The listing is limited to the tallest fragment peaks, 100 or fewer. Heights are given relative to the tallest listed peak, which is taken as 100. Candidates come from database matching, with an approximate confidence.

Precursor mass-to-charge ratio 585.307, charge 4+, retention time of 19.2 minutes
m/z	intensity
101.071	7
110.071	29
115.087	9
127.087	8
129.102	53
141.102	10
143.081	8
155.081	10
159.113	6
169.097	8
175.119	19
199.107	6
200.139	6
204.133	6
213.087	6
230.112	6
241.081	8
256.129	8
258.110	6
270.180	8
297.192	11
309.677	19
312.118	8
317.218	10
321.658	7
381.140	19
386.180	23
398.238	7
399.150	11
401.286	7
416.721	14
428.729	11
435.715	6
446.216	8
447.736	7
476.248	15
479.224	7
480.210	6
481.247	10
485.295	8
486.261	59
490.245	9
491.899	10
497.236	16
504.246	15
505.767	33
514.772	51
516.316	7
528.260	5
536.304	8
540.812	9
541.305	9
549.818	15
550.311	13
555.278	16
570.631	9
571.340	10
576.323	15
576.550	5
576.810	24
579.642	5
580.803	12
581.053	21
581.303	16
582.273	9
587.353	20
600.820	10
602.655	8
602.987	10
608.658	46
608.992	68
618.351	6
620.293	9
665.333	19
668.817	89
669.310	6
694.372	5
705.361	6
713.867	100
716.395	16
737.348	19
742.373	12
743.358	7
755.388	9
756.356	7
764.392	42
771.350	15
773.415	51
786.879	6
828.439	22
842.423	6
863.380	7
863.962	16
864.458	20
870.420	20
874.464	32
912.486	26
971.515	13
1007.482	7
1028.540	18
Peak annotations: 175.119 y(1); 536.304 y(8)^2+; 600.820 y(9)^2+; 713.867 y(11)^2+; 476.248 y(11)^3+; 764.392 y(12)^2+; 828.439 y(13)^2+; 863.962 y(14)^2+; 608.658 y(15)^3+; 694.372 y(18)^3+; 258.110 b(2); 912.486 b(9); 705.361 y(11)-17^2+; 755.388 y(12)-18^2+; 241.081 b(2)-17; 312.118 b(3)-17; 399.150 b(4)-17; 497.236 b(5)-18; 447.736 b(9)-18^2+; 101.071 a(1); 230.112 a(2); 580.803 prec-18^4+; 581.053 prec-17^4+; 297.192 internal-PAK; 398.238 internal-PAKT; 581.303 prec-17^4+ 13C; 608.992 y(15)^3+ 13C; 864.458 y(14)^2+ 13C
Rank 1: QEASVPAKTPEELQQEELRR
Confidence: 0.99
Modified residues: none
Theoretical neutral mass: 2337.1925 Da
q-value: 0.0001
From protein: Protein-export membrane protein SecG (Amuc_0746, B2UQ47)
Organism: Akkermansia muciniphila

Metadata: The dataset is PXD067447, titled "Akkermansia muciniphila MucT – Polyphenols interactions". The sample was sourced from Akkermansia muciniphila ATCC BAA-835. Sample conditions: strain: MucT (ATCC BAA-835); material: cells; medium: basal medium; treatment: vehicle control; time: 21 h. Proteins were cut into peptides with trypsin. Instrument used: Orbitrap Exploris 480. Fragmentation used: HCD.